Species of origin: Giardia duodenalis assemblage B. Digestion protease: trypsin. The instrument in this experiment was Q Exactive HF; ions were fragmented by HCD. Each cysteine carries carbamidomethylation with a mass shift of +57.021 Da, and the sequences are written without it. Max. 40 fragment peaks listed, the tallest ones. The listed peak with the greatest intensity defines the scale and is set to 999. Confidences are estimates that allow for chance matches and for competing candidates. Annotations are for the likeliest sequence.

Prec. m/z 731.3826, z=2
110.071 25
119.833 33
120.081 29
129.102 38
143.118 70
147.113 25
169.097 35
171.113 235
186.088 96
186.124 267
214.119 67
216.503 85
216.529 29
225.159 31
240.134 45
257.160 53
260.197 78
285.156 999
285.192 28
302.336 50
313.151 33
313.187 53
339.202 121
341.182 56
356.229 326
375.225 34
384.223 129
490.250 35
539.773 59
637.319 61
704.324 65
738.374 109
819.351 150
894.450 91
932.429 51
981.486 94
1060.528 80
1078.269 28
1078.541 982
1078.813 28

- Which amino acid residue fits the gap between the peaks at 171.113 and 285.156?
  The gap equals 114.043 and corresponds to asparagine (N), which has a residue mass of 114.043.

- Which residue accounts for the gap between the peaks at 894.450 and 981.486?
  They sit 87.036 apart, and that matches serine (S) (residue mass 87.032).

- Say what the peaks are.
    147.113 y1
  260.197 y2
  375.225 y3
  490.250 y4
  637.319 y5
  894.450 y8
  981.486 y9
  1078.541 y10
  539.773 y10^2+
  171.113 b2
  285.156 b3
  384.223 b4
  129.102 y1-H2O
  1060.528 y10-H2O
  143.118 a2
  257.160 a3
  356.229 a4
  186.088 AN internal
  186.124 NV-CO internal
  214.119 NV internal
  341.182 VPSG internal
  120.081 immonium F

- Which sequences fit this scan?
  VANVPSGVTFDDIK
Confidence: 0.99

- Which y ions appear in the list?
  y1, y2, y3, y4, y5, y8, y9 and y10.

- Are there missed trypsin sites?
  Missed cleavages: none.

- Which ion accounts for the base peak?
  m/z 285.156 is b3: the first 3 residues (VAN), charge 1+.

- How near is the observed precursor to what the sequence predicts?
  The m/z calculates to 731.3828, so the error is -0.3 ppm.